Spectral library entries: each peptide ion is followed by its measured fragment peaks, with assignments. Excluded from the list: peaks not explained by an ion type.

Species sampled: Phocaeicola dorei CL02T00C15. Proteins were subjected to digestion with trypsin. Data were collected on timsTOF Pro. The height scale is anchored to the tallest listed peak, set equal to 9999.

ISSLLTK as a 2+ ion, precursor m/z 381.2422
(230.15 440) "y2-H2O"
(248.16 998) "y2"
(270.14 623) "b3-H2O"
(288.15 889) "b3"
(361.25 950) "y3"
(401.24 626) "b4"
(415.26 327) "internal-SLLT"
(474.33 406) "y4"
(543.35 403) "y5-H2O"
(561.36 3330) "y5"
(630.38 1023) "y6-H2O"
(648.39 9999) "y6"
Match confidence: probable, 95%